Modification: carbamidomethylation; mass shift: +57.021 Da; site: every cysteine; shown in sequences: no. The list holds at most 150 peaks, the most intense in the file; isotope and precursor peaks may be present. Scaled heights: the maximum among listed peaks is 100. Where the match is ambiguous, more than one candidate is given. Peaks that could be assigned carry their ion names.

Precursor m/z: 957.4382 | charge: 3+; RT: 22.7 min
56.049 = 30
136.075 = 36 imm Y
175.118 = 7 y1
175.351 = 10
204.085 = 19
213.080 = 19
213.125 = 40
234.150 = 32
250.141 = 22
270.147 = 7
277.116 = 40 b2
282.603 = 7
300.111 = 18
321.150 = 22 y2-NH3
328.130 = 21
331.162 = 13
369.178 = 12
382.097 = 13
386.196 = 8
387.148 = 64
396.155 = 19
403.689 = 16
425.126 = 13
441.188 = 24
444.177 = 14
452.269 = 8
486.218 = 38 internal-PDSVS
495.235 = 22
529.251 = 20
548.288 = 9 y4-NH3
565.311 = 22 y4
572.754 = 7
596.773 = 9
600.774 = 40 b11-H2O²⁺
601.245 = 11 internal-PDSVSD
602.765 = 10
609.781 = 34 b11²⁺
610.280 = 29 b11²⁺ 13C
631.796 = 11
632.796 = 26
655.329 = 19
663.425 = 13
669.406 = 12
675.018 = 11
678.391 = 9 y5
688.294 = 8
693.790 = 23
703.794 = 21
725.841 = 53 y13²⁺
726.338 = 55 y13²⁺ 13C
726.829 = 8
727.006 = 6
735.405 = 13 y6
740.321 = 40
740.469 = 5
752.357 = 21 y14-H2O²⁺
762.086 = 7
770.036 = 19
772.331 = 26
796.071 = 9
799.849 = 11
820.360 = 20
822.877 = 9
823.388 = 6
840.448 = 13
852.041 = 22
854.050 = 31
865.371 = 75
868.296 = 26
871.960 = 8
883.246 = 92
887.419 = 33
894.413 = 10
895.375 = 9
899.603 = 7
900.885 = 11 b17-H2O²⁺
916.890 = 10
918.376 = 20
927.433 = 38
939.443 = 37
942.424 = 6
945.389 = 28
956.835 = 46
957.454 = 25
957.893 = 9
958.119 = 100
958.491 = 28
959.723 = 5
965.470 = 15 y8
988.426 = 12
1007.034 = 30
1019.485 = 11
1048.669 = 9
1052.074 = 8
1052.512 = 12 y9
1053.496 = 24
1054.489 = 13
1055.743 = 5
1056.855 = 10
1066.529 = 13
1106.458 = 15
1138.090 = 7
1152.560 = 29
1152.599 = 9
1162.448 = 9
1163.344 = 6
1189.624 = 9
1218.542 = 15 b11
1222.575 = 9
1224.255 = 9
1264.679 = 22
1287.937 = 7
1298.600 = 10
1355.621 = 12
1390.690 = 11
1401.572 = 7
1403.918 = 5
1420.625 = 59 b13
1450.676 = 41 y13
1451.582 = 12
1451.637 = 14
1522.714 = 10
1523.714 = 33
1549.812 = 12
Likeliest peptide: FEYSNGHVGNLMAPDSVSDDGLNIYR
Assignment confidence: 0.90
Not ruled out: none found
Formula: C124H184N34O43S
Error: -1.7 ppm
Residues whose order the peaks leave open: F1-E2, Y3-L11, M12-A13, P14-V17, N23-Y25

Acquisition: The digesting enzyme was trypsin. Fragmentation type: CID.